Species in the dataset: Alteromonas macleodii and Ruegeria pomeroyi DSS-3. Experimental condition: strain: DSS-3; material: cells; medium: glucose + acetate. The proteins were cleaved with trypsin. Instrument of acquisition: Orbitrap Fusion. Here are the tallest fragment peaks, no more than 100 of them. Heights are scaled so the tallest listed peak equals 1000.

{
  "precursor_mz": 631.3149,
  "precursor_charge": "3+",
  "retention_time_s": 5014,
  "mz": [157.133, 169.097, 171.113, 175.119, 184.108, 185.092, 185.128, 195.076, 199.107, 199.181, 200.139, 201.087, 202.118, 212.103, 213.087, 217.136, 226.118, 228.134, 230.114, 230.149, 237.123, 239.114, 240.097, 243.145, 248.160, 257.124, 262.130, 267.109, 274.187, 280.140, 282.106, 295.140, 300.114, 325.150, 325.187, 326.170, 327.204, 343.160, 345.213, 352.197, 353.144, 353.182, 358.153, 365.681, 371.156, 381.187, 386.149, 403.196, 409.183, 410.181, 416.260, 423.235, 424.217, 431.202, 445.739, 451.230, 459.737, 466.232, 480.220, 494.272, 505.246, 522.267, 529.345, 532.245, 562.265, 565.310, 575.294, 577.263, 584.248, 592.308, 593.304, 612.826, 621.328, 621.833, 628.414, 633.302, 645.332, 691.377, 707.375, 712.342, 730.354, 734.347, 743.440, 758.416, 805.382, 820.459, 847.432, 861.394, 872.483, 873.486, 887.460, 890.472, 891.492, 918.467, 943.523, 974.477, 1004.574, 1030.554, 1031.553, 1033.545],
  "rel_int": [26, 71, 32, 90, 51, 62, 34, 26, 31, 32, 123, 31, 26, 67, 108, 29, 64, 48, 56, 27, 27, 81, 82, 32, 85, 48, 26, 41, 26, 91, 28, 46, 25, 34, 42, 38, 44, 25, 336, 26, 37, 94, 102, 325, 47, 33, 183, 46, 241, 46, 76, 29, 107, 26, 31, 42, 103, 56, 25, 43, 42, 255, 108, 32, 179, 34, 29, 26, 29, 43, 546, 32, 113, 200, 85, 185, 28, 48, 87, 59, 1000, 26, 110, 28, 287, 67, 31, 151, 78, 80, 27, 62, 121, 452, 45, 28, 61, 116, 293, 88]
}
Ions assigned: y2 +TK 248.160, y3 +P 345.213, y4 +C(cam) 505.246, y5 +G 562.265, y6 +A 633.302, y7 +P 730.354, y7^2 365.681, y8 +M 861.394, y8^2 431.202, y9 +L 974.477, b3 +AAH 280.140, b4 +E 409.183, b5 +I 522.267, b6 +A 593.304, b8 +PD 805.382, b8^2 403.196, b9 +L 918.467, b9^2 459.737, b10 +L 1031.553, y2-H2O 230.149, y3-H2O 327.204, y7-H2O 712.342, b3-H2O 262.130, b6-H2O 575.294, a4 381.187, a5 494.272, a6 565.310, a9 890.472, internal IA-CO 157.133, internal AP 169.097, internal PT-CO 171.113, internal PD-CO 185.092, internal IA 185.128, internal PT 199.107, internal PD 213.087, internal PAG 226.118, internal HE-CO 239.114, internal HE 267.109, internal PDL 326.170, internal PAGC(cam) 386.149, internal AHEI 451.230, internal PAGC(cam)PT 584.248
Assignment: AAHEIAPDLLMPAGC(cam)PTK
Confidence: good, 90%
PTMs: carbamidomethylation on C15
Calculated monoisotopic mass: 1890.9332 Da
Mass error: -5.4 ppm
Intensity explained: 64%
Source protein: Phosphatidate cytidylyltransferase (SPO1674, Q5LSU2)
Organism: Ruegeria pomeroyi
Precursor neutral mass: 1890.923 Da
Order not fixed by the main ion series: A1-H3, P7-D8, T17-K18
Probable second peptide in the scan: EMLELINNER [z=2] - y1 175.119, y4 532.245, y5 645.332, y6 758.416, y7 887.460